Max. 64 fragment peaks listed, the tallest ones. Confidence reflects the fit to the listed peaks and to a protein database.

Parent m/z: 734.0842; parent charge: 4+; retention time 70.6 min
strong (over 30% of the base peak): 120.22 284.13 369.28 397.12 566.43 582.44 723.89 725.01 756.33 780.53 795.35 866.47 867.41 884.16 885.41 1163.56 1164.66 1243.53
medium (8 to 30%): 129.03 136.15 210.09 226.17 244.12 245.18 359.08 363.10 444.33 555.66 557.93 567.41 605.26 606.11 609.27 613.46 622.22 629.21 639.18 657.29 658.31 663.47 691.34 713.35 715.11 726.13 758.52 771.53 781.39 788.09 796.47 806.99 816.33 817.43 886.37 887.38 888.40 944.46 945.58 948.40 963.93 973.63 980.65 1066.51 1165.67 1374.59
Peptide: SH[Oxidation]CIAEVENDEMPADLPSLAADFVESK
Certainty: 98%
PTMs: oxidation on H2 | Calculated monoisotopic mass: 2932.3107 Da | Precursor mass error: -1.0 ppm | Explained intensity: 42% | Cleavages seen: 12 of 26 | Precursor neutral mass: 2932.308 Da | Order not fixed by the main ion series: S1-E6, N9-D10, P13-L16, S18-L19, A21-D22, F23-V24, E25-K27
Interpreted peaks:
120.22: immonium F
129.03: y1-18
363.10: y3
444.33: y4-18
557.93: b10^2
582.44: y11^2
609.27: y5
622.22: b11^2
639.18: b6-18 or y12^2
657.29: b6
756.33: b7
771.53: y15-18^2 or b14^2
780.53: y15^2
795.35: y7
796.47: y7 M+1
866.47: y8
867.41: y8 M+1
885.41: b8
1066.51: y10
1163.56: y11
1164.66: y11 M+1
1243.53: b11
1374.59: b12

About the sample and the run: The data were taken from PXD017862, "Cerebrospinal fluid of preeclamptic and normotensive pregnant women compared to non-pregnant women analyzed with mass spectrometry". The sample was obtained from Homo sapiens. Experimental condition: material: cerebrospinal fluid. Digestion enzyme: trypsin. Fragment spectra were generated by HCD and measured on Orbitrap Fusion Lumos. The fragment scans are low resolution (about ±0.5 m/z).